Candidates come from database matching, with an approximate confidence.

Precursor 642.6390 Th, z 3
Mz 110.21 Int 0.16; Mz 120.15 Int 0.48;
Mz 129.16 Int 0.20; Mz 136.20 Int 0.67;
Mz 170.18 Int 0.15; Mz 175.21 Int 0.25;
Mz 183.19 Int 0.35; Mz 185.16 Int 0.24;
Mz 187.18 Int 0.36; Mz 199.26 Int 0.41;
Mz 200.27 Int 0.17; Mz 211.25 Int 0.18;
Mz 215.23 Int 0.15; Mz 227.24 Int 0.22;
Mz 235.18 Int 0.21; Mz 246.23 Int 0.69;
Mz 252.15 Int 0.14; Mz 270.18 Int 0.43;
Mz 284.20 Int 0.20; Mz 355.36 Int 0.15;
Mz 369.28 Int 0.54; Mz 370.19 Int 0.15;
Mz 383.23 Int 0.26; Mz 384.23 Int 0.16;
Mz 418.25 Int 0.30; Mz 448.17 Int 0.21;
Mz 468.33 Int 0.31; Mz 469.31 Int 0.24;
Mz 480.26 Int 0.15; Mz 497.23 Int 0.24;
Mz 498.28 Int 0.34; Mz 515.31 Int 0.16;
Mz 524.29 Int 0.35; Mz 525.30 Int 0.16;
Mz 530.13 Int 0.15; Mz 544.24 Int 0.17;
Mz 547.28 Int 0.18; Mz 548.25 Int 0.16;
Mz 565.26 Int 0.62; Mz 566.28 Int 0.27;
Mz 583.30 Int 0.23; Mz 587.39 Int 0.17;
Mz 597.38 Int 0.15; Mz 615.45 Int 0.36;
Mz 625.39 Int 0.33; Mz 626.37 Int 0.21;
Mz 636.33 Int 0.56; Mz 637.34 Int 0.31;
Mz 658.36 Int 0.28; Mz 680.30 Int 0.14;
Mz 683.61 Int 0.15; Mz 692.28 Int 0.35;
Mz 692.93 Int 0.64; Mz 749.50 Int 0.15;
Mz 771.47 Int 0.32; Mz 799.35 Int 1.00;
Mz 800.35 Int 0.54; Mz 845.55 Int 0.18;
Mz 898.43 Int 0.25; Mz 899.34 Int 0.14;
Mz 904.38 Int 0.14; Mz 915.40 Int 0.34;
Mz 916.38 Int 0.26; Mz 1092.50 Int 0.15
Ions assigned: 175.21 [y1 +R]; 246.23 [y2 +A]; 418.25 [y4 +GD]; 565.26 [y5 +F]; 636.33 [y6 +A]; 799.35 [y7 +Y]; 898.43 [y8 +V]; 270.18 [b2 +(+42.01)-LN]; 369.28 [b3 +V]; 468.33 [b4 +V]; 583.30 [b5 +D]; 915.40 [b8 +C(+57.02)GD]; 547.28 [y5-H2O]; 252.15 [b2-H2O]; 120.15 [imm. F]; 136.20 [imm. Y]; 370.19 [b3 iso1]; 637.34 [y6 iso1]; 899.34 [y8 iso1]; 916.38 [b8 iso1]
Leading candidate: (+42.01)-LNVVDC(+57.02)GDLVYAFGDAR
Certainty: fairly confident
Precursor mass error: -1.9 ppm
Matched intensity: 43%
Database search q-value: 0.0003
Residues whose order the peaks leave open: L1-N2, C6-D8, G14-D15

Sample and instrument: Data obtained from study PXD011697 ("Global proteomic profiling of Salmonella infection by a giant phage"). Derived from Salmonella phage SPN3US. Sample conditions: material: cells; medium: M9CA medium with glucose. Digestion protease: trypsin. Instrument = Orbitrap Fusion Lumos. Fragment masses are of low resolution, good to about 0.5 m/z.